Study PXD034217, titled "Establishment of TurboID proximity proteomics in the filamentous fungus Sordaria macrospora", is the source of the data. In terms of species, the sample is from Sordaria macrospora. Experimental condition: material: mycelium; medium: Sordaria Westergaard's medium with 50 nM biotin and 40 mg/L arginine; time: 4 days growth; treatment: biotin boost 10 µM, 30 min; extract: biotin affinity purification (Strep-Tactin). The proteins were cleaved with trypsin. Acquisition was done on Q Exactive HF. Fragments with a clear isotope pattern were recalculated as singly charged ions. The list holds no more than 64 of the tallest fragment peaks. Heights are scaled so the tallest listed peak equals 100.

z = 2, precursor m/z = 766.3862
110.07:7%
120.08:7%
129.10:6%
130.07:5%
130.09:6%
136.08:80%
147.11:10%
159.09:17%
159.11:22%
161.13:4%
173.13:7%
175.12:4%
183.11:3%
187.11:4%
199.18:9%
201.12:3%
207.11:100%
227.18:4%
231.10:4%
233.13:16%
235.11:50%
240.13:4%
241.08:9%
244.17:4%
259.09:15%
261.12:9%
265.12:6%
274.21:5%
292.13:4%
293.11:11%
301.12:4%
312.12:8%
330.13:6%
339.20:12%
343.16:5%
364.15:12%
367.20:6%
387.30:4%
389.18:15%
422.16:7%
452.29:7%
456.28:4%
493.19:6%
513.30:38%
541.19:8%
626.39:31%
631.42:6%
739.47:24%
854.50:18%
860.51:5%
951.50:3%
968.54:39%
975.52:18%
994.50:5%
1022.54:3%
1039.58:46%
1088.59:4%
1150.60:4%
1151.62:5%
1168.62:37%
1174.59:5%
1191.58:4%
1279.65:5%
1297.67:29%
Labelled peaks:
129.10	y1-18
130.09	y1-17
136.08	immonium Y
147.11	y1
199.18	int. LL-28
207.11	a2
227.18	int. LL
231.10	int. EE-28
235.11	b2
241.08	int. EE-18
259.09	int. EE
265.12	int. YE-28
293.11	int. YE
301.12	int. AND
312.12	int. EEA-18
330.13	int. EEA
343.16	int. NDL
364.15	b3
367.20	int. GD(-h2o)IV
422.16	int. YEE
456.28	y4
493.19	b4
513.30	y5
626.39	y6
739.47	y7
854.50	y8
968.54	y9
1039.58	y10
1168.62	y11
1279.65	y12-18
1297.67	y12
Peptide call: AYEEANDLLGD(-h2o)IVK
Est. probability: 0.85
Modified residues: dehydration on D11 | Molecular formula: C68H106N16O24 | Mass error: +0.8 ppm | Share of listed intensity explained: 73% | Measured neutral mass: 1530.758 Da | Stretches of unproven order: A1-Y2, D11-V13